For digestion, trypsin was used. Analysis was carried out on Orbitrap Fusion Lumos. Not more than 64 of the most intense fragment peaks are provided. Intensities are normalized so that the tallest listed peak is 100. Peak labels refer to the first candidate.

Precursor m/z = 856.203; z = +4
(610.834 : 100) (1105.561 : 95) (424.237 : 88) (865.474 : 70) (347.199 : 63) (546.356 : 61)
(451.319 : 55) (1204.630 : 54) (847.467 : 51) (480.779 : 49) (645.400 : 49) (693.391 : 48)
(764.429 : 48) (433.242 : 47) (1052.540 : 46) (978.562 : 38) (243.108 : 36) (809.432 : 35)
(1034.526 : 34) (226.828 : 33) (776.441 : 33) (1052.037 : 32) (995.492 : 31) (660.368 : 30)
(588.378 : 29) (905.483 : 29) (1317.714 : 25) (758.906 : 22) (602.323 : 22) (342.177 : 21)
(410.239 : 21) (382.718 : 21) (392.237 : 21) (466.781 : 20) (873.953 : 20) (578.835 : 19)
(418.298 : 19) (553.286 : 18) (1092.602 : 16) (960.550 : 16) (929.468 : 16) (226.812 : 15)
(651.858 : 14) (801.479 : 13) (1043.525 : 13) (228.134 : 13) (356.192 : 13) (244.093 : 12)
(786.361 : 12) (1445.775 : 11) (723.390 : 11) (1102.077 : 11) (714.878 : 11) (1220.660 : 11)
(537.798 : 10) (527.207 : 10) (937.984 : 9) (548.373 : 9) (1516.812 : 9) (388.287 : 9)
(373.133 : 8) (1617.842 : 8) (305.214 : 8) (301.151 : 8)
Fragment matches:
- internal-IN, 228.134
- internal-NQ, 243.108
- internal-DQ, 244.093
- internal-TAQ, 301.151
- cleaved tag, 305.214
- internal-NQV, 342.177
- internal-INQ, 356.192
- internal-DQE, 373.133
- b1+, 418.298
- y1+, 451.319
- b3+, 546.356
- y7++, 553.286
- y2+, 588.378
- y3+, 645.400
- b4+, 693.391
- y10-NH3++, 714.878
- y10++, 723.390
- y11++, 758.906
- b5+, 764.429
- y4+, 776.441
- b6-CH4SO+, 801.479
- y12++, 809.432
- b6-H2O+, 847.467
- b6+, 865.474
- y13++, 873.953
- y5+, 905.483
- y14-NH3++, 929.468
- y14++, 937.984
- b7-H2O+, 960.550
- b7+, 978.562
- y15++, 995.492
- y6+, 1034.526
- y16-NH3++, 1043.525
- y16++, 1052.037
- y16++ iso1, 1052.540
- b8+, 1092.602
- y7+, 1105.561
- y8+, 1204.630
- b9+, 1220.660
- y9+, 1317.714
- y10+, 1445.775
- y11+, 1516.812
Best match: [TMTpro]-LGAM[Oxidation]ATINQVIDQETAQLVAEEMGHK[TMTpro]
Certainty: confident, 99%
Mods: a TMTpro tag on the N-terminus, oxidation on M4 and a TMTpro tag on K26
Theoretical neutral mass: 3420.7878 Da
Intensity explained: 65%
Bonds covered: 24 of 25
Neutral mass: 3420.783 Da